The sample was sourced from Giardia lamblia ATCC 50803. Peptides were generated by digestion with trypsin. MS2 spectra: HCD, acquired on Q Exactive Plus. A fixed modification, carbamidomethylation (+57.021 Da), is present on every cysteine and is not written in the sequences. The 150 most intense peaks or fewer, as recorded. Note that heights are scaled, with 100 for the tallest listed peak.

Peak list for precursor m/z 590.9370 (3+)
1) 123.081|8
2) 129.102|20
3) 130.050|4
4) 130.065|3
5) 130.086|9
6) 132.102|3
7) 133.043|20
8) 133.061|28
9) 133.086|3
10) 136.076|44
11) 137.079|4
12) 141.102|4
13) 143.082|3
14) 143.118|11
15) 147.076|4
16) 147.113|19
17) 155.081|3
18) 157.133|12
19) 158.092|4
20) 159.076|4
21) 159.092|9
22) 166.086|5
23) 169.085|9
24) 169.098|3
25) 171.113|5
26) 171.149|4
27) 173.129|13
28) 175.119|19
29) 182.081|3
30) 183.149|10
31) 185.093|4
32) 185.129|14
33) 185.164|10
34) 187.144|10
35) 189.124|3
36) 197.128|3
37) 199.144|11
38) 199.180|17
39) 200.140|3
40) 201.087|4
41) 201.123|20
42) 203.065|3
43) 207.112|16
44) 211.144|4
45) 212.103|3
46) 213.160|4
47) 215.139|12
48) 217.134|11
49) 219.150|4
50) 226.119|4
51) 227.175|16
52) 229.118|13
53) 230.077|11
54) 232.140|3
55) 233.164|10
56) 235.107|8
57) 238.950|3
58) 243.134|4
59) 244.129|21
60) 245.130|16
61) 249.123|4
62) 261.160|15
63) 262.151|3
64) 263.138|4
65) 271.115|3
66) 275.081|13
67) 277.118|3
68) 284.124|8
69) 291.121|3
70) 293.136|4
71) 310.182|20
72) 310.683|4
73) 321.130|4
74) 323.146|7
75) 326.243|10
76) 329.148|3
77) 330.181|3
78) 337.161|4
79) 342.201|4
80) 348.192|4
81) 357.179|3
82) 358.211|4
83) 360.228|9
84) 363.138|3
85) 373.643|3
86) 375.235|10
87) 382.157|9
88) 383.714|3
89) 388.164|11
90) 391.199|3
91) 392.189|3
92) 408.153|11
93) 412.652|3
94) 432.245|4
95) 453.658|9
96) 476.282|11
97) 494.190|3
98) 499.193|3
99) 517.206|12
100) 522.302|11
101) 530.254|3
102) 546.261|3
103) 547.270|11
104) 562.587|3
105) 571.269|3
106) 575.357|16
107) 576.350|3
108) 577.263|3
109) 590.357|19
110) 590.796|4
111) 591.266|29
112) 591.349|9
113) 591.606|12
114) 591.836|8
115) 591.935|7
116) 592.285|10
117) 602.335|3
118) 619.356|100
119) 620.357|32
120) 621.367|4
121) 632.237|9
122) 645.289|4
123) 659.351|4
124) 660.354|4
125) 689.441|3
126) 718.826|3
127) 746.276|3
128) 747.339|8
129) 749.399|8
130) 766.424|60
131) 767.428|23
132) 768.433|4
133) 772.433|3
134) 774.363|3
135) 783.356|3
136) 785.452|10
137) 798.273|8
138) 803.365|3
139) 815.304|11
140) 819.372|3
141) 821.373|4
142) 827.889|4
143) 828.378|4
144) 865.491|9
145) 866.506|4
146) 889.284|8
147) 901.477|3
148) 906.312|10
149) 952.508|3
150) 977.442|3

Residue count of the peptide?
14 amino acid residues.

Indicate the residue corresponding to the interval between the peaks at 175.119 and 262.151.
Observed 87.032, residue mass 87.032, matched to serine (S).

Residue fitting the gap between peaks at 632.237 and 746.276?
Gap 114.039: asparagine (N), residue mass 114.043.

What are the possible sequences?
CNLEDNCVFPFISR
Assignment confidence: 99%

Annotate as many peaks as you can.
- y5, 619.36
- y6, 766.42
- y5 13C, 620.36
- y6 13C, 767.43
- y5++, 310.18
- a1, 133.04
- y1, 175.12
- b2, 275.08
- b4, 517.21
- b3, 388.16
- y4, 522.30
- b7, 906.31
- y3, 375.24
- b5, 632.24
- y7, 865.49
- b7-NH3, 889.28
- y6-NH3, 749.40
- y3-NH3, 358.21
- y6 13C2, 768.43
- y1-NH3, 158.09
- y5++ 13C, 310.68
- internal-FIS, 348.19
- internal-NLE, 357.18
- internal-FIS-H2O, 330.18
- y2, 262.15
- y5-NH3, 602.34
- b6, 746.28
- y6++, 383.71
- b4-H2O, 499.19

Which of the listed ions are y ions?
y1, y2, y3, y4, y5, y6 and y7.

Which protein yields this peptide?
Glutamate synthase (GL50803_007195, A8BRQ2, Giardia intestinalis), residues 657 to 670.

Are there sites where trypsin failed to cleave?
No site was missed.